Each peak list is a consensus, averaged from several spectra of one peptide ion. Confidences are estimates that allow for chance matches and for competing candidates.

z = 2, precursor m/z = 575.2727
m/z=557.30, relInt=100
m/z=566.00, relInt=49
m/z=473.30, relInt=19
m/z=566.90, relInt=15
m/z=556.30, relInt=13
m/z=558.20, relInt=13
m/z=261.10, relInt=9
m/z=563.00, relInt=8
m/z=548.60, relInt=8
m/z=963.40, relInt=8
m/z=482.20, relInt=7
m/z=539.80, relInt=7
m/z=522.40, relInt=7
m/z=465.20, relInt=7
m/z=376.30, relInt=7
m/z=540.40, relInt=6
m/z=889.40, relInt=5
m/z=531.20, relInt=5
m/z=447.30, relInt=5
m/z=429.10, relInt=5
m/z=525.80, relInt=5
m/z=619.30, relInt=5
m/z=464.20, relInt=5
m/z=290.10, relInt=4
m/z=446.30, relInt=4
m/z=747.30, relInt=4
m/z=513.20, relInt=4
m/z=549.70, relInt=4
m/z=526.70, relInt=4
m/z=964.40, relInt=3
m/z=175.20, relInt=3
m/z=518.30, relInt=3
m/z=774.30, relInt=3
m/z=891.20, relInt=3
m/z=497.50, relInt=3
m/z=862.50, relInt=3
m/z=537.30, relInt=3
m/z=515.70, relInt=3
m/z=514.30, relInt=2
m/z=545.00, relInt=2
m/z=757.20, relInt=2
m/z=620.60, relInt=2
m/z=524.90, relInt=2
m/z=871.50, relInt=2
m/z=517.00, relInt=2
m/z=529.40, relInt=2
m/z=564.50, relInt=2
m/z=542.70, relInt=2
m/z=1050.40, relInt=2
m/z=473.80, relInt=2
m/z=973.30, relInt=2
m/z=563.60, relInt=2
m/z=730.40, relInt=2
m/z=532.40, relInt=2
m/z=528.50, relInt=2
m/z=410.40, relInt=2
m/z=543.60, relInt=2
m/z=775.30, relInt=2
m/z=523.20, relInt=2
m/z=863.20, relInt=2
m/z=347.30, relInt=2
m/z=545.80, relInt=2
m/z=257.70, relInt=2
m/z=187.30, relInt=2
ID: VSTDQTAADNK (confident, 99%)
PTMs: none; Theoretical neutral mass: 1148.5309 Da; Share of listed intensity explained: 36%; Protein: Uncharacterized ATP-dependent helicase C29A10.10c (SPBC29A10.10c, O94387); Position in protein: 1859-1869; Taxon: Schizosaccharomyces pombe
Fragment ions:
| m/z | ion |
|---|---|
| 261.10 | y2 |
| 376.30 | y3 |
| 447.30 | y4 |
| 473.30 | y9-H2O 2+ |
| 482.20 | y9 2+ |
| 513.20 | b5-H2O |
| 518.30 | y5 |
| 525.80 | y10 2+ |
| 531.20 | b5 |
| 566.00 | prec-H2O 2+ |
| 619.30 | y6 |
| 747.30 | y7 |
| 774.30 | b8 |
| 775.30 | b8 iso1 |
| 862.50 | y8 |
| 889.40 | b9 |
| 963.40 | y9 |
| 964.40 | y9 iso1 |
| 1050.40 | y10 |

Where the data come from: Biological source: Schizosaccharomyces pombe. The data were collected using CID fragmentation. Low-resolution MS/MS; allow 0.5 m/z on fragment masses.